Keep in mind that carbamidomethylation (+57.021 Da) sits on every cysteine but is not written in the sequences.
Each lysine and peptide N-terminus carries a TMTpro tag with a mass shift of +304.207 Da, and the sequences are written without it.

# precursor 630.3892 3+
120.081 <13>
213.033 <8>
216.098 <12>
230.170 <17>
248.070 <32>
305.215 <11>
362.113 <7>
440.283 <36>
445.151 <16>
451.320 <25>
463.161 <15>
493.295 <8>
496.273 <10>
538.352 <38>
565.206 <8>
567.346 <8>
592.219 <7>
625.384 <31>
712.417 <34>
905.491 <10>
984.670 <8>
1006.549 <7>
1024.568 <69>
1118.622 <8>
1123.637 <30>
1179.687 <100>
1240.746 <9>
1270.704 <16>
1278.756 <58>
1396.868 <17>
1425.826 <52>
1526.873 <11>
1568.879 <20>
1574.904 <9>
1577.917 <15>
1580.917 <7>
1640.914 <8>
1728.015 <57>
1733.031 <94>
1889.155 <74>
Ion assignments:
305.215: whole tag
451.320: y1
493.295: b2
905.491: b6
984.670: y3
1396.868: y7
1889.155: precursor
Putative peptide: STPLSDTKK
Est. probability: 0.60
Other contenders: nothing close
Neutral mass: 1888.146 Da

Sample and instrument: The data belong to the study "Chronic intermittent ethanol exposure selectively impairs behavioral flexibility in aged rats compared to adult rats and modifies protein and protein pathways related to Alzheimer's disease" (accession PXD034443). The material is from Rattus norvegicus. Experimental condition: material: hippocampus; time: young adult (8 weeks old at start); tmt mix: ethanol gavage and water gavage rats; fraction: 11. Digestion was done with trypsin. The instrument in this experiment was Q Exactive HF.